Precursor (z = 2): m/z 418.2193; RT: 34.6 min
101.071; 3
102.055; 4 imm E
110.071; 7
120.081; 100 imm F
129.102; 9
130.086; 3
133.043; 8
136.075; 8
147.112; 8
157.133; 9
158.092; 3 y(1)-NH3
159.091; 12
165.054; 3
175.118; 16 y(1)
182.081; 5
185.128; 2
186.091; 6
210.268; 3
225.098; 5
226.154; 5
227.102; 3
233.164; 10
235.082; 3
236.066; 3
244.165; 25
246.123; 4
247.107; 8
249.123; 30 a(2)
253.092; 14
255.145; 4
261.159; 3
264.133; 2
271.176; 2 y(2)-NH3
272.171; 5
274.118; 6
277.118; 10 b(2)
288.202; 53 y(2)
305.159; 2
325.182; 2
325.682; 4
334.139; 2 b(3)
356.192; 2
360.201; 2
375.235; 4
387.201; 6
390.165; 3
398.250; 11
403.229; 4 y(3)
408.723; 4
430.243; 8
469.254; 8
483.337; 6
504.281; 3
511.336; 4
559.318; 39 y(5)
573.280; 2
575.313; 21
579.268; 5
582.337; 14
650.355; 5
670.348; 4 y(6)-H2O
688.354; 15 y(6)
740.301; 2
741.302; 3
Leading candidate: FEGVDIR (0.99)
Modified residues: none | Molecular formula: C37H58N10O12 | Calculated mass: 834.4236 Da | Precursor mass error: +0.6 ppm | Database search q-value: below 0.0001 | Neutral mass: 834.424 Da

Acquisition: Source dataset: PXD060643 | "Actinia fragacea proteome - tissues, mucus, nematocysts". The sample material stems from Actinia fragacea. Experimental condition: material: nematocysts; extract: SDT buffer protein extract, trypsin digest. Protein cleavage by trypsin. MS/MS acquired on Q Exactive HF.